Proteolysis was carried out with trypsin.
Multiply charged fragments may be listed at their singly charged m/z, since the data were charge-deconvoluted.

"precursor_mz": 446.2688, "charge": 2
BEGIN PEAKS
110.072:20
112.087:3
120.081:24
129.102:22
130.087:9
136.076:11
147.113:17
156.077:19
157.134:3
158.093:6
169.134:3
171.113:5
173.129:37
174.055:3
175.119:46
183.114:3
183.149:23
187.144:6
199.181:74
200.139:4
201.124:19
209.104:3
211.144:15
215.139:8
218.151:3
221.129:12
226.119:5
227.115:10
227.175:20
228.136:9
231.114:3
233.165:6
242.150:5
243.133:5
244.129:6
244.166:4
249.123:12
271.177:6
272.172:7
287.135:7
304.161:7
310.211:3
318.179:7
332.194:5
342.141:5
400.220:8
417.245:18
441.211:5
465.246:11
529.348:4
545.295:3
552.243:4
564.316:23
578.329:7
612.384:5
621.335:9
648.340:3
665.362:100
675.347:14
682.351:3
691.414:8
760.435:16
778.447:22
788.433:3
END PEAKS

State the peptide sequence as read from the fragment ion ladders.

With a charge of 2+, the precursor at m/z 446.2688 amounts to 890.523 Da as a neutral molecule.

y ions, from the C-terminus, starting at water plus a proton (19.018):
y1 175.119: +156.101 = R
y2 304.161: +129.042 = E
y3 417.245: +113.084 = L/I
y4 564.316: +147.071 = F
y5 665.362: +101.046 = T
y6 778.447: +113.085 = L/I
Remaining mass between the last y ion and MH+: 113.08 = L/I

The assignment is LLTFLER, and calculation gives its mass as 890.523 Da. Note that the steps do not separate L from I.

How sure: 99%
Ions assigned:
ion	m/z
y5	665.362
a2	199.181
y1	175.119
imm(F)	120.081
y4	564.316
y6	778.447
b2	227.175
y3	417.245
y6-H2O	760.435
internal TF	249.123
internal TF-CO	221.129
y3-NH3	400.220
internal LT	215.139
y2	304.161
y2-NH3	287.135
internal LT-CO	187.144
y1-NH3	158.093
internal LE	243.133
b3-H2O	310.211
internal TF-H2O	231.114
y5-NH3	648.340
imm(R-NH3)	112.087